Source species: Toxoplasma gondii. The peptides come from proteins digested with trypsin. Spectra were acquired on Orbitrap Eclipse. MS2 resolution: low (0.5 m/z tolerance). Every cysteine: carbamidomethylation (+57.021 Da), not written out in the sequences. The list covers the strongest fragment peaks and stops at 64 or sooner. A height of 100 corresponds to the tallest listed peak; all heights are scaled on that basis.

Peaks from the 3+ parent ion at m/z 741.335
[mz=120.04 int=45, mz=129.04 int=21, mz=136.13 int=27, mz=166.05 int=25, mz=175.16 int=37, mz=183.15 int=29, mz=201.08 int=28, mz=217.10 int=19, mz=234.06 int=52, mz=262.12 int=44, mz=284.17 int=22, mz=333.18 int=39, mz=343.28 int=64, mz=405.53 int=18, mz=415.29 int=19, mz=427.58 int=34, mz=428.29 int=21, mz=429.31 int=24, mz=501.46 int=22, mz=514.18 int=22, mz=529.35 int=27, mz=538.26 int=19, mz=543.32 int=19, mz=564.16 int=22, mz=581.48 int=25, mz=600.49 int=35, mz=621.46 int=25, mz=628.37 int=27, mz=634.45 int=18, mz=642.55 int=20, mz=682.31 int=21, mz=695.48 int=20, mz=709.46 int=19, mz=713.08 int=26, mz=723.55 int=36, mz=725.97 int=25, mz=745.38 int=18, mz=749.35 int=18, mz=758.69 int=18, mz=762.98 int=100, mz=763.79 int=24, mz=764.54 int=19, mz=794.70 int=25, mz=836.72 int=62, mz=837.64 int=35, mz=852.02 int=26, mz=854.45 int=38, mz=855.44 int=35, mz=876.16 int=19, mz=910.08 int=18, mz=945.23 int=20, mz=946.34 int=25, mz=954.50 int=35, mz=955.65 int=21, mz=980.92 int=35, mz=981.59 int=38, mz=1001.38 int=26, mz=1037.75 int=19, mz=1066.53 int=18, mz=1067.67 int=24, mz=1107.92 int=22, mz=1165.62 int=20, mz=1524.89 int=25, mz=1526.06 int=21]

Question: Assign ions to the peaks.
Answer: 120.04 imm. F, 136.13 imm. Y, 175.16 y1, 234.06 a2, 262.12 b2, 333.18 b3, 343.28 y3, 529.35 b9(2+), 621.46 y5, 749.35 y6, 762.98 y13(2+), 836.72 y14(2+), 910.08 y15(2+), 980.92 y17(2+), 1066.53 y9, 1165.62 y10

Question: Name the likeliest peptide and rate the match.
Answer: NFAAM[Oxidation]FPDFVDDSKYDPAR
Est. probability: 0.99

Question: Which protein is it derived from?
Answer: Ubiquitin-conjugating enzyme subfamily protein (TGME49_251640, S8G125), residues 160 to 178.

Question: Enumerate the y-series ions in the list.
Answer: y1, y3, y5, y6, y9, y10, y13, y14, y15 and y17.

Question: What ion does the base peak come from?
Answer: Identity of m/z 762.98: y13(2+) - the last 13 residues (PDFVDDSKYDPAR), charge 2+.